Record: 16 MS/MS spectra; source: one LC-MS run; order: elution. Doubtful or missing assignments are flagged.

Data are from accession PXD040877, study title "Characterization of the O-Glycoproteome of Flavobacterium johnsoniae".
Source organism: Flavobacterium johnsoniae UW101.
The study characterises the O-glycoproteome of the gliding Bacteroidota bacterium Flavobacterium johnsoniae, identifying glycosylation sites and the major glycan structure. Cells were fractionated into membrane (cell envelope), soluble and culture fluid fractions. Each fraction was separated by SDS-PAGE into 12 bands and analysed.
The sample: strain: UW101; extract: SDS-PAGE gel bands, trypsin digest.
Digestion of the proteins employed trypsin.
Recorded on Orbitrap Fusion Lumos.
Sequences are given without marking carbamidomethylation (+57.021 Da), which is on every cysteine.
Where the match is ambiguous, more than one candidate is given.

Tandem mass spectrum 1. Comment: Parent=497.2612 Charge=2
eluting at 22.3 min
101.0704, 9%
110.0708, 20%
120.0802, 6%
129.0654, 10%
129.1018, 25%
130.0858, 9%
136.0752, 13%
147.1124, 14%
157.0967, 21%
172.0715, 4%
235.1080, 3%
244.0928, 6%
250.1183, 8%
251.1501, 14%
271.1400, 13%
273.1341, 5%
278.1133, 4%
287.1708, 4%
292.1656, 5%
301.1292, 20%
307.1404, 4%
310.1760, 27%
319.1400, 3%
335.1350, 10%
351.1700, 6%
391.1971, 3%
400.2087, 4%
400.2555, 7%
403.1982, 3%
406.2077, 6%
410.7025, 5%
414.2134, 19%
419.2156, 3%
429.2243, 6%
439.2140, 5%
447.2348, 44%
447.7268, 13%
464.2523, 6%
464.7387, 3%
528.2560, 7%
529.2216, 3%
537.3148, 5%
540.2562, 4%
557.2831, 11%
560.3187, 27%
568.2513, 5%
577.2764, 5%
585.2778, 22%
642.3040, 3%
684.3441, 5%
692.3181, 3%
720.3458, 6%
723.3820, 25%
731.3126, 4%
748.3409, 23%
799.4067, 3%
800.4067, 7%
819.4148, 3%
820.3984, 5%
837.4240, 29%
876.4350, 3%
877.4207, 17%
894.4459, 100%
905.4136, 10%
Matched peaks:
| m/z | ion |
|---|---|
| 147.1124 | y(1) |
| 310.1760 | y(2) |
| 447.2348 | y(3) |
| 560.3187 | y(4) |
| 723.3820 | y(5) |
| 837.4240 | y(6) |
| 419.2156 | y(6)²⁺ |
| 894.4459 | y(7) |
| 447.7268 | y(7)²⁺ |
| 157.0967 | b(2) |
| 271.1400 | b(3) |
| 684.3441 | b(6) |
| 130.0858 | y(1)-NH3 |
| 292.1656 | y(2)-H2O |
| 429.2243 | y(3)-H2O |
| 820.3984 | y(6)-NH3 |
| 410.7025 | y(6)-NH3²⁺ |
| 877.4207 | y(7)-NH3 |
| 439.2140 | y(7)-NH3²⁺ |
| 129.1018 | a(2) |
| 172.0715 | GN internal |
| 250.1183 | NY-CO internal |
| 251.1501 | LH internal |
| 273.1341 | HY-CO internal |
| 278.1133 | NY internal |
| 301.1292 | HY internal |
| 335.1350 | GNY internal |
| 391.1971 | NYL internal |
| 414.2134 | YLH internal |
| 528.2560 | NYLH internal |
| 577.2764 | YLHY internal |
| 110.0708 | immonium H |
| 136.0752 | immonium Y |
Top candidate: VGNYLHYK
Estimated confidence: very high, 99%
Not ruled out: none
Theoretical neutral mass: 992.5080 Da | Mass error: -0.1 ppm | Observed mass: 992.508 Da

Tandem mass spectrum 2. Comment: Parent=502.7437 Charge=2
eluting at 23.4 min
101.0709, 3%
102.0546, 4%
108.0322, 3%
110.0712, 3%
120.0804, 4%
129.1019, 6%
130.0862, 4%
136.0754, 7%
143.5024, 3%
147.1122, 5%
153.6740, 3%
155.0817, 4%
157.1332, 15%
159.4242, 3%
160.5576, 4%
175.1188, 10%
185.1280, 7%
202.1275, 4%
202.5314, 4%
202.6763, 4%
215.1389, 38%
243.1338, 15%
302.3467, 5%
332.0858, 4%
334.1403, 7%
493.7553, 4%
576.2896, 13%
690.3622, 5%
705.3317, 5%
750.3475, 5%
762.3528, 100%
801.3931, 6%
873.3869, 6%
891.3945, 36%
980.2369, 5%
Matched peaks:
| m/z | ion |
|---|---|
| 175.1188 | y(1) |
| 576.2896 | y(4) |
| 705.3317 | y(5) |
| 762.3528 | y(6) |
| 891.3945 | y(7) |
| 243.1338 | b(2) |
| 873.3869 | y(7)-H2O |
| 215.1389 | a(2) |
| 102.0546 | immonium E |
Top candidate: IEGETNWR
Estimated confidence: very high, 99%
Not ruled out: none
Theoretical neutral mass: 1003.4723 Da | Mass error: +0.5 ppm | Observed mass: 1003.473 Da

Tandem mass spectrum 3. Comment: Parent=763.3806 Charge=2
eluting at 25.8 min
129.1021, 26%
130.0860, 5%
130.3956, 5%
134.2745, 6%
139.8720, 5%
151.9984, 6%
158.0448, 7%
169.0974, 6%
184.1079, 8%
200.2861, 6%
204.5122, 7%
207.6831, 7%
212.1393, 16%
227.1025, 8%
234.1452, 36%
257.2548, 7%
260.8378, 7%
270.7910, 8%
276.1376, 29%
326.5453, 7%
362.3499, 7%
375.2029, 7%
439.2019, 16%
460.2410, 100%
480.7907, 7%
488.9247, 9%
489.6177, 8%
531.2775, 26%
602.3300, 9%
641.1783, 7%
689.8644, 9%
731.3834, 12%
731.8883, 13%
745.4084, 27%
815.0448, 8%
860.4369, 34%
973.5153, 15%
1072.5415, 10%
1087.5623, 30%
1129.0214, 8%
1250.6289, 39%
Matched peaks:
| m/z | ion |
|---|---|
| 234.1452 | y(2) |
| 460.2410 | y(4) |
| 531.2775 | y(5) |
| 745.4084 | y(7) |
| 860.4369 | y(8) |
| 973.5153 | y(9) |
| 1087.5623 | y(10) |
| 1250.6289 | y(11) |
| 689.8644 | y(12)²⁺ |
| 276.1376 | b(2) |
| 439.2019 | b(3) |
| 129.1021 | y(1)-H2O |
| 130.0860 | y(1)-NH3 |
| 212.1393 | b(2)-CH4SO |
| 375.2029 | b(3)-CH4SO |
| 602.3300 | b(5)-CH4SO |
| 731.3834 | precursor-CH4SO²⁺ |
| 169.0974 | AP internal |
| 227.1025 | PE internal |
| 731.8883 | precursor-CH4SO²⁺ iso1 |
Top candidate: M[+15.9949]KYNIDTIAPESK
Estimated confidence: very high, 99%
Not ruled out: none
Theoretical neutral mass: 1524.7494 Da | Mass error: -1.8 ppm | Observed mass: 1524.747 Da

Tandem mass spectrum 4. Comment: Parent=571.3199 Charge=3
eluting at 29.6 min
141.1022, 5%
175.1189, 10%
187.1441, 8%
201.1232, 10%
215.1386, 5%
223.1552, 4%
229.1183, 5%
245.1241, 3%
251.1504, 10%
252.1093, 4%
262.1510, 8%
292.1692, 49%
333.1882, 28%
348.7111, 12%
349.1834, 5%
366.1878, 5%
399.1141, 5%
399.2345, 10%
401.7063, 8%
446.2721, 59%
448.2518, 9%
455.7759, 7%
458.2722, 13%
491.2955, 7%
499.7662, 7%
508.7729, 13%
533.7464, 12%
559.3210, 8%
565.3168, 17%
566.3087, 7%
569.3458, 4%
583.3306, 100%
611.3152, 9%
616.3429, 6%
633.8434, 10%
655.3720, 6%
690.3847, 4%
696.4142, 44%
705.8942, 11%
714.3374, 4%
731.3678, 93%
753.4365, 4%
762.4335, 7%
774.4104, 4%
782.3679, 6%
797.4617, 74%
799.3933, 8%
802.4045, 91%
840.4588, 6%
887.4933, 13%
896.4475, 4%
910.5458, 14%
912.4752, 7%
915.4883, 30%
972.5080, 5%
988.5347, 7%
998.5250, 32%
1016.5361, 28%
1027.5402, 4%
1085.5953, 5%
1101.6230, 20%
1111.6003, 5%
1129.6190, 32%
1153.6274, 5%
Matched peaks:
| m/z | ion |
|---|---|
| 175.1189 | y(1) |
| 262.1510 | y(2) |
| 333.1882 | y(3) |
| 446.2721 | y(4) |
| 583.3306 | y(5) |
| 292.1692 | y(5)²⁺ |
| 696.4142 | y(6) |
| 348.7111 | y(6)²⁺ |
| 797.4617 | y(7) |
| 399.2345 | y(7)²⁺ |
| 910.5458 | y(8) |
| 455.7759 | y(8)²⁺ |
| 491.2955 | y(9)²⁺ |
| 1153.6274 | y(11) |
| 458.2722 | b(4) |
| 559.3210 | b(5) |
| 616.3429 | b(6) |
| 731.3678 | b(7) |
| 366.1878 | b(7)²⁺ |
| 802.4045 | b(8) |
| 401.7063 | b(8)²⁺ |
| 915.4883 | b(9) |
| 1016.5361 | b(10) |
| 508.7729 | b(10)²⁺ |
| 1129.6190 | b(11) |
| 565.3168 | b(11)²⁺ |
| 633.8434 | b(12)²⁺ |
| 690.3847 | b(13)²⁺ |
| 245.1241 | y(2)-NH3 |
| 566.3087 | y(5)-NH3 |
| 714.3374 | b(7)-NH3 |
| 998.5250 | b(10)-H2O |
| 499.7662 | b(10)-H2O²⁺ |
| 1111.6003 | b(11)-H2O |
| 774.4104 | a(8) |
| 887.4933 | a(9) |
| 1101.6230 | a(11) |
| 187.1441 | LT-CO internal |
| 201.1232 | SL internal |
| 215.1386 | LT internal |
| 223.1552 | LH-CO internal |
| 251.1504 | LH internal |
Top candidate: RTSLTGDALTLHLASR
Estimated confidence: very high, 99%
Not ruled out: none
Theoretical neutral mass: 1710.9377 Da | Mass error: +0.1 ppm | Observed mass: 1710.938 Da

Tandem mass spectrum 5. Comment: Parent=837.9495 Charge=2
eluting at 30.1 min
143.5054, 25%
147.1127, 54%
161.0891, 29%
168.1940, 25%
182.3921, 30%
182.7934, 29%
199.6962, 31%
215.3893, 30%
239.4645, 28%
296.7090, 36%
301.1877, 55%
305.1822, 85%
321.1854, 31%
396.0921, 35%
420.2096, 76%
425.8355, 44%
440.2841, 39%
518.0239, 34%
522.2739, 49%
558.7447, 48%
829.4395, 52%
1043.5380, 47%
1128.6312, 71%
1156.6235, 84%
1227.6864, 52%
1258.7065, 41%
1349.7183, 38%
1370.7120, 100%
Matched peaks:
| m/z | ion |
|---|---|
| 147.1127 | y(1) |
| 305.1822 | y(3) |
| 420.2096 | y(4) |
| 1043.5380 | b(10) |
| 522.2739 | b(10)²⁺ |
| 1156.6235 | b(11) |
| 1370.7120 | b(13) |
| 1128.6312 | a(11) |
| 829.4395 | precursor-NH3²⁺ |
Top candidate: RFNIGAVNNGIVDGTK
Estimated confidence: high, 90%
Not ruled out: none
Theoretical neutral mass: 1673.8849 Da | Mass error: -0.3 ppm | Observed mass: 1673.884 Da

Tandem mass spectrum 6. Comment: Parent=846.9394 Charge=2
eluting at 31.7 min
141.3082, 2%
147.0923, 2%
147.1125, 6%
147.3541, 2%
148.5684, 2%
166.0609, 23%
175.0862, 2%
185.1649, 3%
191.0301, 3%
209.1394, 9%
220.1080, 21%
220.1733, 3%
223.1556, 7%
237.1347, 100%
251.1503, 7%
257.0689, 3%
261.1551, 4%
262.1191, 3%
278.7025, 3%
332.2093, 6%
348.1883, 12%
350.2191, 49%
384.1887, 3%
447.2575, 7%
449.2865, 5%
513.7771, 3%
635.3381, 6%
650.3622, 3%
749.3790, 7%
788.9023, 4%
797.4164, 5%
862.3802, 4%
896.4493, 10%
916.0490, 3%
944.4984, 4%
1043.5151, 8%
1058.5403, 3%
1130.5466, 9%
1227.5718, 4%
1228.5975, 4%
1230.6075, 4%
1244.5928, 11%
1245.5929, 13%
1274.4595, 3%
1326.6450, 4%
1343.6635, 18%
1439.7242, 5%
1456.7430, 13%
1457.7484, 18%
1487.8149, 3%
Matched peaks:
| m/z | ion |
|---|---|
| 147.1125 | y(1) |
| 261.1551 | y(2) |
| 348.1883 | y(3) |
| 447.2575 | y(4) |
| 635.3381 | y(6) |
| 749.3790 | y(7) |
| 896.4493 | y(8) |
| 1043.5151 | y(9) |
| 1130.5466 | y(10) |
| 1244.5928 | y(11) |
| 1343.6635 | y(12) |
| 1456.7430 | y(13) |
| 237.1347 | b(2) |
| 350.2191 | b(3) |
| 449.2865 | b(4) |
| 650.3622 | b(6) |
| 944.4984 | b(8) |
| 1058.5403 | b(9) |
| 1227.5718 | y(11)-NH3 |
| 1326.6450 | y(12)-NH3 |
| 1439.7242 | y(13)-NH3 |
| 332.2093 | b(3)-H2O |
| 209.1394 | a(2) |
| 223.1556 | HI-CO internal |
| 251.1503 | HI internal |
| 262.1191 | FN internal |
| 1245.5929 | y(11) iso1 |
| 1457.7484 | y(13) iso1 |
Top candidate: VHIVNSFFNSTVSNK
Estimated confidence: very high, 99%
Not ruled out: none
Theoretical neutral mass: 1691.8631 Da | Mass error: +0.7 ppm | Observed mass: 1691.864 Da

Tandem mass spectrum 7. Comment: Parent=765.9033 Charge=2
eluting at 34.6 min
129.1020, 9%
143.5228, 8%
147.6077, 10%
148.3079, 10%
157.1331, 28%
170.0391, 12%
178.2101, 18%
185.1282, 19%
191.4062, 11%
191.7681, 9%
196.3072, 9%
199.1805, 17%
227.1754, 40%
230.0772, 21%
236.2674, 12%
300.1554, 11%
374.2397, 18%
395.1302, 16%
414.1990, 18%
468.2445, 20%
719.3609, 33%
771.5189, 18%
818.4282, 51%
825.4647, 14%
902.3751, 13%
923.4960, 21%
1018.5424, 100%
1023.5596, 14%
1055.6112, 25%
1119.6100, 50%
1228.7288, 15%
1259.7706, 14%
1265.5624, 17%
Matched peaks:
| m/z | ion |
|---|---|
| 374.2397 | y(3) |
| 719.3609 | y(6) |
| 818.4282 | y(7) |
| 1018.5424 | y(9) |
| 185.1282 | b(2) |
| 300.1554 | b(3) |
| 414.1990 | b(4) |
| 129.1020 | y(1)-H2O |
| 157.1331 | a(2) |
Top candidate: ALDNVSIVTEDNLK
Estimated confidence: very high, 99%
Not ruled out: none
Theoretical neutral mass: 1529.7937 Da | Mass error: -1.1 ppm | Observed mass: 1529.792 Da

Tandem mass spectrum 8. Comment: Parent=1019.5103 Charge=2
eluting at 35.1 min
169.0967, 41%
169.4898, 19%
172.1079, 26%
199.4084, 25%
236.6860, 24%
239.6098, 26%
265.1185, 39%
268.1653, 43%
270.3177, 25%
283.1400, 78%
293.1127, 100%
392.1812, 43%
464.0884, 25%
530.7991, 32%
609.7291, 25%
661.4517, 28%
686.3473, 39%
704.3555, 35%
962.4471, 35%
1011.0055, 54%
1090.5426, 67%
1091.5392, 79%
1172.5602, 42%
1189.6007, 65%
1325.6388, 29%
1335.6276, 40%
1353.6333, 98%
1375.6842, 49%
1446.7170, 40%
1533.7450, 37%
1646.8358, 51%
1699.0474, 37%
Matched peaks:
| m/z | ion |
|---|---|
| 704.3555 | y(6) |
| 962.4471 | y(8) |
| 1090.5426 | y(9) |
| 1189.6007 | y(10) |
| 1375.6842 | y(11) |
| 1446.7170 | y(12) |
| 1533.7450 | y(13) |
| 1646.8358 | y(14) |
| 293.1127 | b(2) |
| 392.1812 | b(3) |
| 686.3473 | y(6)-H2O |
| 265.1185 | a(2) |
| 1011.0055 | precursor-NH3²⁺ |
| 1091.5392 | y(9) iso1 |
Top candidate: EYVLSAWVKEESNEQVK
Estimated confidence: very high, 99%
Not ruled out: none
Theoretical neutral mass: 2037.0055 Da | Mass error: +0.3 ppm | Observed mass: 2037.006 Da

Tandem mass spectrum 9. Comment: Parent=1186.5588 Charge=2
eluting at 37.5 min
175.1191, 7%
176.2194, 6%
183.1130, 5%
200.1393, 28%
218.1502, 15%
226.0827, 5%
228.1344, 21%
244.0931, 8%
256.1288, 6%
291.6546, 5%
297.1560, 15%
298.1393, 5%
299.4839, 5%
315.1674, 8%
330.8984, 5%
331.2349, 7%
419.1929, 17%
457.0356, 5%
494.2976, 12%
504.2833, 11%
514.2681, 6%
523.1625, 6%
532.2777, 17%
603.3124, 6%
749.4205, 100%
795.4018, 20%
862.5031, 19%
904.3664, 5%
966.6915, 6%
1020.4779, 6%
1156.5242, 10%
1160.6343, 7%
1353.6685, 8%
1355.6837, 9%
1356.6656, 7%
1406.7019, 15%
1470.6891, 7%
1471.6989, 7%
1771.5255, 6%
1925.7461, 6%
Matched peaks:
| m/z | ion |
|---|---|
| 218.1502 | y(2) |
| 331.2349 | y(3) |
| 494.2976 | y(4) |
| 749.4205 | y(7) |
| 862.5031 | y(8) |
| 1355.6837 | y(12) |
| 1470.6891 | y(13) |
| 228.1344 | b(2) |
| 315.1674 | b(3) |
| 1160.6343 | y(11)-CH4SO |
| 1406.7019 | y(13)-CH4SO |
| 1020.4779 | y(19)-H2O²⁺ |
| 297.1560 | b(3)-H2O |
| 298.1393 | b(3)-NH3 |
| 200.1393 | a(2) |
| 256.1288 | PGT internal |
| 419.1929 | PGTY internal |
| 532.2777 | PGTYI internal |
| 603.3124 | PGTYIA internal |
| 1471.6989 | y(13) iso1 |
Top candidate: NISASNDTVDMSQM[+15.9949]LPGTYIAK
Estimated confidence: low, 45%
Not ruled out: NISASNDTVDM[+15.9949]SQMLPGTYIAK (low, 45%)
Observed mass: 2371.103 Da

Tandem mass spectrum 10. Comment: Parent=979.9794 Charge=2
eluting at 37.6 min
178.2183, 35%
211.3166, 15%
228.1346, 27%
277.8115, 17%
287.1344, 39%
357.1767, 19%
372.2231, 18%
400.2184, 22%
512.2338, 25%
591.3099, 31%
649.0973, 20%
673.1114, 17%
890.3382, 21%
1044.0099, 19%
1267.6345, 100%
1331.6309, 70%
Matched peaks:
| m/z | ion |
|---|---|
| 591.3099 | y(6) |
| 1331.6309 | y(12) |
| 287.1344 | b(3) |
| 400.2184 | b(4) |
| 1267.6345 | y(12)-CH4SO |
| 512.2338 | b(5)-NH3 |
| 372.2231 | a(4) |
| 357.1767 | NLE internal |
Top candidate: TANLEVPVSM[+15.9949]FYSSNGVK
Estimated confidence: low, 60%
Not ruled out: none
Observed mass: 1957.944 Da

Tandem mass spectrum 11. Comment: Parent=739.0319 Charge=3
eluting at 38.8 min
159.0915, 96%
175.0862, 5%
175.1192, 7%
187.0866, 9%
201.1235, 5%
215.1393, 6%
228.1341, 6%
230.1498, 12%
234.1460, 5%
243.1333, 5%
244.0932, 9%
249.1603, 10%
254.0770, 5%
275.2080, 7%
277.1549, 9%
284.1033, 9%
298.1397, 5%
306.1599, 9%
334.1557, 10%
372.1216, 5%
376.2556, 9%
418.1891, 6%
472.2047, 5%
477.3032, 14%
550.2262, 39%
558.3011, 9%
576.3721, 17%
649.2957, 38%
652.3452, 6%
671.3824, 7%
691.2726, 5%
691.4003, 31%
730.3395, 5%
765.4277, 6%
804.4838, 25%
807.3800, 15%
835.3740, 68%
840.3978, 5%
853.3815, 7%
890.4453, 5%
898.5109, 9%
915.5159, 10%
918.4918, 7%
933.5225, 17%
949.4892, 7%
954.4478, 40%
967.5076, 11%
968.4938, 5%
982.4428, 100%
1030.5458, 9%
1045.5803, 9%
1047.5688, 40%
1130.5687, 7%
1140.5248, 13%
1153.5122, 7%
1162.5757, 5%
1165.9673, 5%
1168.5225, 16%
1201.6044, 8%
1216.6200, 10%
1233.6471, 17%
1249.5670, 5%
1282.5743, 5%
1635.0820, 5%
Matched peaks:
| m/z | ion |
|---|---|
| 275.2080 | y(2) |
| 376.2556 | y(3) |
| 477.3032 | y(4) |
| 576.3721 | y(5) |
| 691.4003 | y(6) |
| 804.4838 | y(7) |
| 933.5225 | y(8) |
| 1047.5688 | y(9) |
| 1233.6471 | y(10) |
| 550.2262 | b(4) |
| 649.2957 | b(5) |
| 835.3740 | b(6) |
| 418.1891 | b(6)²⁺ |
| 982.4428 | b(7) |
| 1168.5225 | b(8) |
| 1282.5743 | b(9) |
| 230.1498 | y(4)-H2O²⁺ |
| 915.5159 | y(8)-H2O |
| 1030.5458 | y(9)-NH3 |
| 1216.6200 | y(10)-NH3 |
| 807.3800 | a(6) |
| 954.4478 | a(7) |
| 1140.5248 | a(8) |
| 201.1235 | VT internal |
| 215.1393 | EI-CO internal |
| 243.1333 | EI internal |
| 244.0932 | NE internal |
| 306.1599 | WF-CO internal |
| 334.1557 | WF internal |
| 472.2047 | NEID internal |
| 159.0915 | immonium W |
Top candidate: YRDDVWFWNEIDVTTKK
Estimated confidence: very high, 99%
Not ruled out: none
Theoretical neutral mass: 2214.0746 Da | Mass error: -0.3 ppm | Observed mass: 2214.074 Da

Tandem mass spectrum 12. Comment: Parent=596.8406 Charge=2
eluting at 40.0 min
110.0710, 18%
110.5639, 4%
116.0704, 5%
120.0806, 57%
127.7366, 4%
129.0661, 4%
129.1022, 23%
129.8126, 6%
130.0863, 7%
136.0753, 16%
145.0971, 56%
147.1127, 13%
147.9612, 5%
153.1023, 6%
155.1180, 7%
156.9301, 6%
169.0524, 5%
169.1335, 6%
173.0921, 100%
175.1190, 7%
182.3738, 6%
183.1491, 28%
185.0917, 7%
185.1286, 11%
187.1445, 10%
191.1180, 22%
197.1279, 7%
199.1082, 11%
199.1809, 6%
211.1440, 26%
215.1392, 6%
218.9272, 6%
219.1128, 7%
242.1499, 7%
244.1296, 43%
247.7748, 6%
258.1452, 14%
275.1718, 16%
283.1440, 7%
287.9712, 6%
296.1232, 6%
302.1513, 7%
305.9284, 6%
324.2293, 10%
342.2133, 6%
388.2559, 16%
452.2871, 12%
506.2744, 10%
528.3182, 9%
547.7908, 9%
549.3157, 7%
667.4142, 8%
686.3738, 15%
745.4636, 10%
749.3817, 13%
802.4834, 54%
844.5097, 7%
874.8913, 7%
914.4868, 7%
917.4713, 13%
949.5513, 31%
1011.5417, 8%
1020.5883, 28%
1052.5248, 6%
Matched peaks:
| m/z | ion |
|---|---|
| 147.1127 | y(1) |
| 275.1718 | y(2) |
| 388.2559 | y(3) |
| 745.4636 | y(6) |
| 802.4834 | y(7) |
| 949.5513 | y(8) |
| 1020.5883 | y(9) |
| 173.0921 | b(2) |
| 244.1296 | b(3) |
| 129.1022 | y(1)-H2O |
| 130.0863 | y(1)-NH3 |
| 258.1452 | y(2)-NH3 |
| 145.0971 | a(2) |
| 183.1491 | PL-CO internal |
| 191.1180 | AF-CO internal |
| 211.1440 | PL internal |
| 219.1128 | AF internal |
| 242.1499 | IQ internal |
| 302.1513 | GFP internal |
| 324.2293 | PLI internal |
| 452.2871 | PLIQ internal |
| 120.0806 | immonium F |
Top candidate: TAAFGFPLIQK
Estimated confidence: very high, 99%
Not ruled out: none
Theoretical neutral mass: 1191.6652 Da | Mass error: +1.2 ppm | Observed mass: 1191.667 Da

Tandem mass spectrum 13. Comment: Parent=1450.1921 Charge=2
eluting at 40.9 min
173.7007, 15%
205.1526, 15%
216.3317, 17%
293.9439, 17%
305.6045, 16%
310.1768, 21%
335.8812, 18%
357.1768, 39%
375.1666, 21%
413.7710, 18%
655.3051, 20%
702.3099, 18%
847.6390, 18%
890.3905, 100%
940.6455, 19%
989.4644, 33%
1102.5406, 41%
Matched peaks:
| m/z | ion |
|---|---|
| 310.1768 | y(2) |
| 702.3099 | y(6) |
| 890.3905 | y(8) |
| 989.4644 | y(9) |
| 1102.5406 | y(10) |
| 357.1768 | b(3) |
| 375.1666 | PYN internal |
Top candidate: VEQYPYNATTNQQFILVSTGDGYYK
Estimated confidence: high, 90%
Not ruled out: none
Theoretical neutral mass: 2898.3712 Da | Mass error: -0.5 ppm | Observed mass: 2898.370 Da

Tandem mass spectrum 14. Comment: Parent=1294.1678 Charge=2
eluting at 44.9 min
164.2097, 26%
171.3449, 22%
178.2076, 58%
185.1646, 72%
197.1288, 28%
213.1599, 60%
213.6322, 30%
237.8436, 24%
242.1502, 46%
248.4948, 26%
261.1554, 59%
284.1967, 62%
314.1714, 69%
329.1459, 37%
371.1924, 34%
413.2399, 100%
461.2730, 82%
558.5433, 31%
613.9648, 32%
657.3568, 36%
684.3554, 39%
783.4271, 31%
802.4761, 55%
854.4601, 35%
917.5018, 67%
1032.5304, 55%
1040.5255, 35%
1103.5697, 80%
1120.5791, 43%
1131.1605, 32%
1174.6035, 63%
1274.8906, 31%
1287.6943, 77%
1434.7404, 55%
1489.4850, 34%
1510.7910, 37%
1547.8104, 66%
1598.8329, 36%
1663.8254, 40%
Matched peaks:
| m/z | ion |
|---|---|
| 261.1554 | y(2) |
| 461.2730 | y(4) |
| 802.4761 | y(7) |
| 917.5018 | y(8) |
| 1032.5304 | y(9) |
| 1103.5697 | y(10) |
| 1174.6035 | y(11) |
| 1287.6943 | y(12) |
| 1434.7404 | y(13) |
| 1547.8104 | y(14) |
| 213.1599 | b(2) |
| 284.1967 | b(3) |
| 413.2399 | b(4) |
| 783.4271 | b(7) |
| 854.4601 | b(8) |
| 1040.5255 | b(10) |
| 657.3568 | y(6)-NH3 |
| 1598.8329 | y(15)-CH4SO |
| 185.1646 | a(2) |
| 242.1502 | LQ internal |
| 314.1714 | IAE internal |
| 329.1459 | QEA internal |
| 371.1924 | ELQ internal |
Top candidate: VIAELQEAADLM[+15.9949]LAADDKNVTVNK
Estimated confidence: very high, 99%
Not ruled out: none
Theoretical neutral mass: 2586.3211 Da | Mass error: -0.0 ppm | Observed mass: 2586.321 Da

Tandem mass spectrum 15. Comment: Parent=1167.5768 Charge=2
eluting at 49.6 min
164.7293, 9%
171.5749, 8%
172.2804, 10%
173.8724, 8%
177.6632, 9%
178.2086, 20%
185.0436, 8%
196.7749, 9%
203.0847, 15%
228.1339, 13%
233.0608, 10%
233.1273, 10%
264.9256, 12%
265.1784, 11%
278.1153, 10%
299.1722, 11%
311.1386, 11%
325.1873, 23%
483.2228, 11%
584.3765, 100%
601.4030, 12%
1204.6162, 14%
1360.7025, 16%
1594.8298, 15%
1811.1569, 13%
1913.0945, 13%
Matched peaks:
| m/z | ion |
|---|---|
| 584.3765 | y(5) |
| 1204.6162 | y(10) |
| 1360.7025 | y(12) |
| 1594.8298 | y(14) |
| 203.0847 | b(2) |
| 299.1722 | NLA internal |
| 325.1873 | PNL internal |
Top candidate: AMFYNLAYGVLNDYDPNLIK
Estimated confidence: high, 90%
Not ruled out: none
Theoretical neutral mass: 2333.1402 Da | Mass error: -0.5 ppm | Observed mass: 2333.139 Da

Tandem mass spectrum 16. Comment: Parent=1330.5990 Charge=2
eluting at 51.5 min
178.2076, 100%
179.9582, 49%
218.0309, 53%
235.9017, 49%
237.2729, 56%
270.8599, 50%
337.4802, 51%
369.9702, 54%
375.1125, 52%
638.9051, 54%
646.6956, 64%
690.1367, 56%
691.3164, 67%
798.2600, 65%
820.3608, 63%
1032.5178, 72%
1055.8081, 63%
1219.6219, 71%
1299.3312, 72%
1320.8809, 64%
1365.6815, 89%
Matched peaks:
| m/z | ion |
|---|---|
| 691.3164 | y(6) |
| 820.3608 | y(7) |
| 1032.5178 | y(9) |
| 1365.6815 | y(12) |
Top candidate: ITDPESDCVYDFSVVLEAVDACR
Estimated confidence: low, 60%
Not ruled out: none
Observed mass: 2659.183 Da